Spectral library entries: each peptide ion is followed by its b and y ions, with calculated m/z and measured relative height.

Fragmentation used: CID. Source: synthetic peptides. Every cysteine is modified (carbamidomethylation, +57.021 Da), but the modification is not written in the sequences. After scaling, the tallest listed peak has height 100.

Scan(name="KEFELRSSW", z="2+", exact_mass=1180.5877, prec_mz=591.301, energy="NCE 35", mz=np.array([1053.500,977.505,924.457,890.473,803.441,777.389,648.346,647.340,535.262,534.256,527.254,489.256,462.732,445.740,405.213,402.224,389.198,379.161,324.174,292.129,268.135,258.145,205.097]), int=np.array([85.8,3.7,100.0,2.9,6.4,24.0,43.9,3.6,18.3,8.9,0.5,19.8,1.5,2.1,5.0,2.1,0.6,1.7,0.4,3.2,0.1,6.1,6.2]), label=["y8","b8","y7","b7","b6","y6","y5","b5","y4","b4","y8²⁺","b8²⁺","y7²⁺","b7²⁺","b3","b6²⁺","y6²⁺","y3","b5²⁺","y2","y4²⁺","b2","y1"])

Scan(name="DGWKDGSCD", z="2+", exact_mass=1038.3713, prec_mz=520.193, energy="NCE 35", mz=np.array([924.352,906.341,867.330,746.310,681.251,659.278,602.257,553.156,487.230,462.679,453.674,438.129,434.169,381.107,359.135,341.129,330.143,294.075,244.119,173.056]), int=np.array([3.8,19.3,22.8,37.2,100.0,13.7,13.3,39.7,17.9,14.2,66.7,10.6,66.1,10.0,40.4,20.8,0.3,36.7,2.3,5.5]), label=["y8","b8","y7","b7","y6","b6","b5","y5","b4","y8²⁺","b8²⁺","y4","y7²⁺","y3","b3","y6²⁺","b6²⁺","y2","b4²⁺","b2"])

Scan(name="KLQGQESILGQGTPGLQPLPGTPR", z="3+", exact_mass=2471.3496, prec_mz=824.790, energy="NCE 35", mz=np.array([1735.934,1701.965,1607.875,1494.791,1475.797,1437.770,1418.775,1340.717,1290.716,1239.669,1233.695,1182.648,1172.635,1149.626,1132.647,1116.093,1101.100,1054.589,1050.576,1035.595,1022.065,997.568,978.573,973.539,884.484,868.471,865.489,851.486,804.441,794.944,771.400,747.899,738.402,737.430,719.388,684.367,670.862,645.862,640.378,620.338,617.351,591.828,566.827,555.325,527.294,518.301,499.287,430.241,427.266,386.203,373.219,370.245,369.219,278.166,272.172,264.150,242.186]), int=np.array([1.8,0.1,3.0,0.1,2.3,0.6,0.4,32.7,5.1,3.5,3.4,10.1,1.7,2.7,63.9,5.1,12.5,9.4,3.6,11.1,3.7,11.0,5.5,93.2,13.4,77.0,29.6,6.9,30.2,10.2,9.6,6.0,79.1,100.0,7.2,4.7,54.4,8.2,6.8,9.1,9.0,5.3,54.7,4.0,89.0,1.1,2.9,4.8,2.3,0.4,1.3,2.8,8.0,0.2,11.2,1.3,0.7]), label=["b17","y17","b16","b15","y15","b14","y14","b13","y13","b12","y12","b11","y23²⁺","b23²⁺","y11","y22²⁺","b22²⁺","b10","b21²⁺","y10","b20²⁺","b9","y9","b19²⁺","b8","b17²⁺","y8","y17²⁺","b16²⁺","y16²⁺","b7","b15²⁺","y15²⁺","y7","b14²⁺","b6","b13²⁺","y13²⁺","y6","b12²⁺","y12²⁺","b11²⁺","y11²⁺","b5","y5","y10²⁺","b9²⁺","y4","b4","b7²⁺","y3","b3","y7²⁺","b5²⁺","y2","y5²⁺","b2"])

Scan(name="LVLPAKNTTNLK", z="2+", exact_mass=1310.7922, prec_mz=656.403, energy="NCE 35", mz=np.array([1198.715,1165.694,1099.647,1052.610,986.563,938.567,889.510,837.519,818.473,736.472,690.378,622.429,599.861,583.351,576.335,550.327,494.334,493.785,475.287,445.259,423.297,419.263,409.740,374.240,326.244,260.197,213.160]), int=np.array([0.2,3.2,8.5,3.6,78.7,1.3,5.9,0.8,7.0,1.2,12.1,1.0,5.6,1.2,2.2,100.0,31.8,83.2,1.8,3.1,0.4,0.1,5.2,1.1,5.8,1.3,12.8]), label=["y11","b11","y10","b10","y9","b9","y8","b8","y7","b7","y6","b6","y11²⁺","b11²⁺","y5","y10²⁺","b5","y9²⁺","y4","y8²⁺","b4","b8²⁺","y7²⁺","y3","b3","y2","b2"])

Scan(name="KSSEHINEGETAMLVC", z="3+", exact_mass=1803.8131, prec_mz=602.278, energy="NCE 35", mz=np.array([1527.711,1283.586,1212.549,1123.476,1111.501,1009.433,982.459,925.437,880.390,838.866,823.369,813.893,796.395,795.350,764.359,751.834,707.817,694.326,687.313,682.352,642.297,606.778,593.279,569.268,556.254,522.241,463.222,432.209,398.701,391.201,303.166,285.138,278.117,216.134,179.048]), int=np.array([0.1,0.1,0.1,0.1,0.1,0.1,0.1,0.1,0.1,0.3,0.1,100.0,0.2,0.1,32.8,0.2,7.4,0.4,0.2,0.2,2.3,0.1,1.5,0.2,0.7,0.7,0.2,0.1,0.1,1.2,0.1,0.1,4.6,0.1,4.7]), label=["b14","b12","b11","y10","b10","y9","b9","b8","y8","y15²⁺","y7","b15²⁺","b7","y14²⁺","b14²⁺","y13²⁺","b13²⁺","y6","y12²⁺","b6","b12²⁺","b11²⁺","y5","b5","b10²⁺","y4","b8²⁺","b4","b7²⁺","y3","b3","b5²⁺","y2","b2","y1"])

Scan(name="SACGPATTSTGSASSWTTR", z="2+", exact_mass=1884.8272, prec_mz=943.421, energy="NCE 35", mz=np.array([1727.765,1711.723,1610.675,1567.735,1510.713,1509.627,1413.661,1342.623,1323.548,1241.576,1236.516,1149.484,1140.528,1078.447,1053.496,991.415,952.448,934.393,899.905,895.427,864.386,833.346,808.395,784.371,755.860,746.314,737.358,707.334,671.815,650.326,645.266,621.291,563.294,544.218,527.252,473.181,377.214,376.129,319.107,276.167]), int=np.array([0.2,2.5,2.3,12.9,18.8,5.9,2.7,35.9,3.6,68.4,6.1,7.8,58.1,5.4,30.6,3.7,40.1,20.3,6.1,17.2,100.0,4.1,22.7,38.4,25.6,12.6,39.7,0.2,0.6,22.9,7.5,0.2,14.6,5.4,1.2,0.5,11.9,1.8,1.3,0.9]), label=["y17","b18","b17","y16","y15","b16","y14","y13","b15","y12","b14","b13","y11","b12","y10","b11","y9","b10","y18²⁺","y8","y17²⁺","b9","y7","y16²⁺","y15²⁺","b8","y6","y14²⁺","y13²⁺","y5","b7","y12²⁺","y4","b6","y10²⁺","b5","y3","b4","b3","y2"])

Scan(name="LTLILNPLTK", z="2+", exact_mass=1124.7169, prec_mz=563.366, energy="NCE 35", mz=np.array([1012.640,979.619,911.592,878.571,798.508,765.487,685.424,668.434,572.340,554.391,506.824,458.297,456.300,441.307,399.758,361.245,343.216,328.223,248.160,215.139]), int=np.array([2.6,4.1,66.2,8.2,43.3,1.3,86.1,5.2,53.5,100.0,5.7,14.2,27.6,33.4,0.2,0.6,0.1,13.5,6.8,15.9]), label=["y9","b9","y8","b8","y7","b7","y6","b6","y5","b5","y9²⁺","y4","y8²⁺","b4","y7²⁺","y3","y6²⁺","b3","y2","b2"])

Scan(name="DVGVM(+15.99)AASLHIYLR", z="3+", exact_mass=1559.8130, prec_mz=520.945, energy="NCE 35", mz=np.array([1346.725,1043.600,997.477,972.562,901.525,860.418,814.493,747.334,723.400,701.409,693.858,673.866,660.302,645.355,595.821,589.265,564.350,522.303,499.242,486.785,451.266,407.750,371.193,351.208,288.203,272.124,226.137,215.103,175.119]), int=np.array([0.1,0.1,0.1,0.1,0.2,0.1,0.2,0.1,0.2,0.8,0.1,100.0,1.0,3.8,22.2,0.5,0.7,0.1,1.0,2.4,5.6,0.6,2.5,1.1,0.1,1.9,0.1,6.3,0.1]), label=["y12","y9","b10","y8","y7","b9","y6","b8","y13²⁺","y5","b13²⁺","y12²⁺","b7","y11²⁺","y10²⁺","b6","y4","y9²⁺","b10²⁺","y8²⁺","y3","y6²⁺","b4","y5²⁺","y2","b3","y3²⁺","b2","y1"])